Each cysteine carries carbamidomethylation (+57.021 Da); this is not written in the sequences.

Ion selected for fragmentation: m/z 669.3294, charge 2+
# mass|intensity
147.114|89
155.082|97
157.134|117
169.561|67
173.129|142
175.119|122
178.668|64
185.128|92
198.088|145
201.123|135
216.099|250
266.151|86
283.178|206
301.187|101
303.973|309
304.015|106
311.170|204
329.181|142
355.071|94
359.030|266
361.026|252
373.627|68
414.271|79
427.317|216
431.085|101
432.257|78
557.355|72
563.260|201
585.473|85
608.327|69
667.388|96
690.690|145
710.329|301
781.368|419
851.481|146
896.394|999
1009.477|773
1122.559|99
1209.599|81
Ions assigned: y1 +R (175.119), y4 +EQM (563.260), y5 +F (710.329), y6 +A (781.368), y7 +D (896.394), y8 +L (1009.477), y9 +L (1122.559), y10 +S (1209.599), b3 +GAS (216.099), b4 +L (329.181), b3-18 (198.088), b4-18 (311.170), a4 (301.187), internal SL-28 (173.129), internal SL (201.123)
Leading candidate: GASLLDAFEQMR
Match probability: 99%
Chemical formula: C57H92N16O19S; Calculated mass: 1336.6445 Da; Share of listed intensity explained: 58%; Bonds covered: 8 of 11; From protein: Collapsin response mediator protein 5.2 (dpysl5b, Q52PJ8); Protein positions: 107-118; Protein's organism: Danio rerio; Precursor neutral mass: 1336.644 Da; Order taken from the database: G1-A2, E9-M11

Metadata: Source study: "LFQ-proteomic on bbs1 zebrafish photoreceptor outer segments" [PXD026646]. organism=Danio rerio. Conditions of this sample: material: photoreceptor outer segments (retina); genotype: bbs1 knockout; time: adult, 5 months; extract: sucrose gradient enriched outer segments. Digest: trypsin. Run on Q Exactive HF, fragmented with HCD.